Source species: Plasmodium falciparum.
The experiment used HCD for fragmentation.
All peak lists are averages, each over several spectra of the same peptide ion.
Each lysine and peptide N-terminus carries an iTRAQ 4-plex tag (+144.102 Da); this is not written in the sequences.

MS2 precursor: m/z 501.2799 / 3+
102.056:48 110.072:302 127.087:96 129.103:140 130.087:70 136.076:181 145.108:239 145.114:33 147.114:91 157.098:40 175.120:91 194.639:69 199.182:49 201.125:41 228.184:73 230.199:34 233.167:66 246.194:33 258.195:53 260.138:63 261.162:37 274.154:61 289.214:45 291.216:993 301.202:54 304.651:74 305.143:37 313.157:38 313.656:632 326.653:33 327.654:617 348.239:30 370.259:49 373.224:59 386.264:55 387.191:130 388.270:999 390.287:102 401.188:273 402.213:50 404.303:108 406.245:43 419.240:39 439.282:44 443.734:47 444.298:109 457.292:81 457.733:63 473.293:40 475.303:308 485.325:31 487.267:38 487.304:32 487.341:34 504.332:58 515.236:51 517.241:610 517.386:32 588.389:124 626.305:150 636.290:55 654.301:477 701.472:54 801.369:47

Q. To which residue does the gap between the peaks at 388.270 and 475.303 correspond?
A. Spacing 87.033 -> serine (S), residue mass 87.032.

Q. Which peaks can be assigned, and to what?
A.
y1 +K	291.216
y2 +P	388.270
y2++	194.639
y3 +S	475.303
y4 +I	588.389
y5 +L	701.472
b1 +E	274.154
b2 +Q	402.213
b3 +D	517.241
b4 +H	654.301
b4++	327.654
b5 +F	801.369
b5++	401.188
b6++ +L	457.733
y2-H2O	370.259
y3-H2O	457.292
b4-H2O	636.290
a4	626.305
internal IS	201.125
internal FL-CO	233.167
internal FL	261.162
imm(E)	102.056
imm(H)	110.072
tag ion	145.108

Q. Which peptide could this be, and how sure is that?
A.
* EQDHFLISPK, probability 99%

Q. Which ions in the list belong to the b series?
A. b1, b2, b3, b4, b5 and b6.

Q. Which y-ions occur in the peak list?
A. y1, y2, y3, y4 and y5.

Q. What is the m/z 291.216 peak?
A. mz=291.216; ion=y1; description=the last residue (K), charge 1+